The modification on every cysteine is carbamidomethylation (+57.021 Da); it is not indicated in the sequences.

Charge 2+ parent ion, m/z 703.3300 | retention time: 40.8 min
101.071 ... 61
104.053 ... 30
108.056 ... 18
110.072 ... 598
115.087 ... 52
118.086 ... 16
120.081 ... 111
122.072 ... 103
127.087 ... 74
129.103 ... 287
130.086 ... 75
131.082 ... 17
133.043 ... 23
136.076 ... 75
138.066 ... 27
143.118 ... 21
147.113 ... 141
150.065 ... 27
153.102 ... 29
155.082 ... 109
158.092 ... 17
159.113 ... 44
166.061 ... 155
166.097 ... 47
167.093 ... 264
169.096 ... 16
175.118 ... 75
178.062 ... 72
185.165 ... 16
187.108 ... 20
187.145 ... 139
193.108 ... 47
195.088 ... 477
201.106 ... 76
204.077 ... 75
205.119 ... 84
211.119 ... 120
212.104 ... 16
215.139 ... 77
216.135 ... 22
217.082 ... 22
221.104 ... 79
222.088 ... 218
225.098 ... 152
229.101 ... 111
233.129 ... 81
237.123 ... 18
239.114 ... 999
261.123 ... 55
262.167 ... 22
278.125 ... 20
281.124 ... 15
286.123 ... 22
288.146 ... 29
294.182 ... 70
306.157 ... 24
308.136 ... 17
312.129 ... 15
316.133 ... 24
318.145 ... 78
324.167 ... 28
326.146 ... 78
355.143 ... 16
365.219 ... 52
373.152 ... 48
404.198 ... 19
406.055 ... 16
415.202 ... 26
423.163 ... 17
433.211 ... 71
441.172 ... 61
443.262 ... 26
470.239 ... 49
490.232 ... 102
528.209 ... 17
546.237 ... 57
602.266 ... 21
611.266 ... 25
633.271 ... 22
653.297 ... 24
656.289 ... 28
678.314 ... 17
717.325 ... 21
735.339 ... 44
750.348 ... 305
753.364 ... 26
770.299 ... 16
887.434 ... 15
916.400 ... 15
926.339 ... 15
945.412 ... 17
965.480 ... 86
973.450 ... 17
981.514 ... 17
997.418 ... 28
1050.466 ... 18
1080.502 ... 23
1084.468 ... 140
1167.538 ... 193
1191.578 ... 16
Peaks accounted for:
Imm-M 104.053
Imm-H 110.072
y1 118.086
GP-CO internal 127.087
Imm-Y 136.076
GP internal 155.082
y2-H2O 187.108
PM-CO internal 201.106
y2 205.119
a2 211.119
SK internal 216.135
b2-H2O 221.104
HS internal 225.098
PM internal 229.101
PY-CO internal 233.129
b2 239.114
PY internal 261.123
GPM internal 286.123
b3-H2O 308.136
PMS internal 316.133
y3-H2O 318.145
b3 326.146
GPMS internal 373.152
y4-H2O 415.202
b4-H2O 423.163
y4 433.211
b4 441.172
y5 490.232
b5 528.209
PYGPM internal 546.237
PYGPMS internal 633.271
y6 653.297
b7-H2O 735.339
y7 750.348
b7 753.364
y9 965.480
b9 973.450
y10 1080.502
y11 1167.538
Ranking:
1. THSDSKPYGPMSV, probable
Modifications: none | Calculated monoisotopic mass: 1404.6344 Da | Mass error: +7.9 ppm | Intensity explained: 53% | Bond coverage: 10 of 12 | Species: Homo sapiens | Observed mass: 1404.645 Da

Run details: In terms of species, the sample is from Homo sapiens. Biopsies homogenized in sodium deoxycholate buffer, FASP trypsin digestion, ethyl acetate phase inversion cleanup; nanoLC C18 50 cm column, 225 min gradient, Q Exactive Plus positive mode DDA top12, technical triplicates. Fragmentation: HCD.